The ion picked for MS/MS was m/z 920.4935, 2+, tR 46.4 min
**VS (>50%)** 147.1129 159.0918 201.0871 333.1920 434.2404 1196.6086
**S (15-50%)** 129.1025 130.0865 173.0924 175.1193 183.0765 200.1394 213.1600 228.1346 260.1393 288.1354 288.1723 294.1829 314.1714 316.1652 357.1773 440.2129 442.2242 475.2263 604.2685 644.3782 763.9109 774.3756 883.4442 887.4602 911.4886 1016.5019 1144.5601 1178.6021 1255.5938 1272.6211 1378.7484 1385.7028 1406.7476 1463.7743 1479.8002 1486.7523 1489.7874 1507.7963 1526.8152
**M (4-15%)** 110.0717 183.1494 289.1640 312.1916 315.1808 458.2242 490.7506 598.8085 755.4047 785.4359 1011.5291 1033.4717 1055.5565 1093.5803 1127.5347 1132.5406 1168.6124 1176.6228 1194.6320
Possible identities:
1. EALPAFRPEANPLTWK [firm, 99%]
Mods: none
Chemical formula: C86H130N22O23
Monoisotopic mass: 1838.9679 Da
Mass error: +2.5 ppm
Share of listed intensity explained: 62%
Backbone bonds with an ion: 8 of 15
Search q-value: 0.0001
Species: Homo sapiens
Ion assignments:
147.11: y1 +K
333.19: y2 +W
434.24: y3 +T
644.38: y5 +PL
1055.56: y9
1526.82: y13
763.91: y13^2
201.09: b2 +EA
314.17: b3 +L
785.44: b7
1011.53: b9 +PE
1196.61: b11 +AN
598.81: b11^2
1406.75: b13 +PL
1507.80: b14 +T
129.10: y1-H2O
130.09: y1-NH3
315.18: y2-H2O
316.17: y2-NH3
1194.63: y10-NH3
755.40: y13-NH3^2
183.08: b2-H2O
1178.60: b11-H2O
1489.79: b14-H2O
173.09: a2
1168.61: a11
1378.75: a13
1479.80: a14
911.49: precursor-H2O^2
260.14: int TW-CO
288.14: int TW
294.18: int PLT-H2O
312.19: int PLT
159.09: imm(W)

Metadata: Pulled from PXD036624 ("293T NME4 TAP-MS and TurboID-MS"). Derived from Homo sapiens. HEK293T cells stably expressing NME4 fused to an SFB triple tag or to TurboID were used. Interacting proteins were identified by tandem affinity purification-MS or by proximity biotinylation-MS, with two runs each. Enzymatic digestion was performed using trypsin. Instrument and fragmentation method: Q Exactive HF, HCD.